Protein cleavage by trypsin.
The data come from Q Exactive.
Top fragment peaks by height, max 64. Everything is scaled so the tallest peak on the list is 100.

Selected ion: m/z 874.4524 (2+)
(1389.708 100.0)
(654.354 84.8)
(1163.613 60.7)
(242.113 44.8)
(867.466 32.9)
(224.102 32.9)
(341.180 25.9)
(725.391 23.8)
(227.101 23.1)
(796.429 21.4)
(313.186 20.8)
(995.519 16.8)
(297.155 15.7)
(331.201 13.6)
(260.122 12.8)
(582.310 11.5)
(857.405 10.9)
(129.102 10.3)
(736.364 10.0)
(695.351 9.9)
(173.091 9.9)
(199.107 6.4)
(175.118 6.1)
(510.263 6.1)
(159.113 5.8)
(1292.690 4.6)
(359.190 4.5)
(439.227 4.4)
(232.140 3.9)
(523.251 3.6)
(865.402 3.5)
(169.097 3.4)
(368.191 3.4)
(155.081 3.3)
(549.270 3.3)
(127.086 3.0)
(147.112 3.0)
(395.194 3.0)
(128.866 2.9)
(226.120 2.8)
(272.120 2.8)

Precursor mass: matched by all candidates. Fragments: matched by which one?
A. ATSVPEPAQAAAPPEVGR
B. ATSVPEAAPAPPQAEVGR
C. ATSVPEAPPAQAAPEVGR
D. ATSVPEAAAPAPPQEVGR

The answer is ATSVPEPAQAAAPPEVGR, option A.

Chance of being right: 99%
Ion assignments: 1389.708 = y14+, 654.354 = y6+, 1163.613 = y12+, 242.113 = b3-H2O+, 867.466 = y9+, 341.180 = b4-H2O+, 725.391 = y7+, 227.101 = internal PE, 796.429 = y8+, 995.519 = y10+, 297.155 = internal PAQ, 260.122 = b3+, 582.310 = y12++, 695.351 = y14++, 173.091 = b2+, 199.107 = internal PE-CO, 175.118 = y1+, 510.263 = internal PAQAAA, 359.190 = b4+, 439.227 = internal PAQAA, 232.140 = y2+, 523.251 = internal PEPAQ, 169.097 = internal PA, 368.191 = internal PAQA, 155.081 = b2-H2O+, 395.194 = internal PEPA